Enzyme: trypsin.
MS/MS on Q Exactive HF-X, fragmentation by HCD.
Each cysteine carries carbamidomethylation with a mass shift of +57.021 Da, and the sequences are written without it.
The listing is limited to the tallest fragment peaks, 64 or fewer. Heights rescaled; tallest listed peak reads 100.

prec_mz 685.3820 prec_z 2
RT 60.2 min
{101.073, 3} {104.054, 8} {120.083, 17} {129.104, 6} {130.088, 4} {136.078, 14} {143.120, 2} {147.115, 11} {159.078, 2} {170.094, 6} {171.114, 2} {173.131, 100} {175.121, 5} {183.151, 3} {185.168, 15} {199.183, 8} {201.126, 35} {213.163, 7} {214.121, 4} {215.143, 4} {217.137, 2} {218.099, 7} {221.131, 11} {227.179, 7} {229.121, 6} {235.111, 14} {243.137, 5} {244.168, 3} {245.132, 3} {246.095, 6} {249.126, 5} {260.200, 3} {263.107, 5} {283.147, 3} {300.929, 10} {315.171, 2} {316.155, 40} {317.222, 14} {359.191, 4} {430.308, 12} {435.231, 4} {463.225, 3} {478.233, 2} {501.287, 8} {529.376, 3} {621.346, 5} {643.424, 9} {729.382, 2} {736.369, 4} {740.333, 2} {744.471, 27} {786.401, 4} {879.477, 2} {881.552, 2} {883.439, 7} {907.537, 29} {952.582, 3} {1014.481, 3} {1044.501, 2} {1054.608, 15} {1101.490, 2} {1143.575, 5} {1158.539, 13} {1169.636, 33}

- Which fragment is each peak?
  120.083 immonium F
129.104 y1-H2O+
130.088 y1-NH3+
136.078 immonium Y
143.120 int LG-CO
147.115 y1+
171.114 int LG
173.131 a2+
185.168 int VL-CO
201.126 b2+
213.163 int VL
214.121 int NV
229.121 int LD
235.111 int DF-CO
260.200 y2+
263.107 int DF
315.171 int TNV
316.155 b3+
317.222 y3+
430.308 y4+
435.231 a4+
463.225 b4+
478.233 int YTNV
529.376 y5+
643.424 y6+
744.471 y7+
907.537 y8+
1054.608 y9+
1169.636 y10+

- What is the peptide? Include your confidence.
  - SLDFYTNVLGLK 99%

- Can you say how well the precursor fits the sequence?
  Error in ppm: +15.0 (calculated m/z 685.3717).

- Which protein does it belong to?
  Aldoketomutase (MX635_03635, A0AAW8RAY3, Carnobacterium divergens), residues 18 to 29; number of other genes with the same peptide: 1.

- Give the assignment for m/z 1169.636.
  mz=1169.636; ion=y10+; description=the last 10 residues (DFYTNVLGLK), charge 1+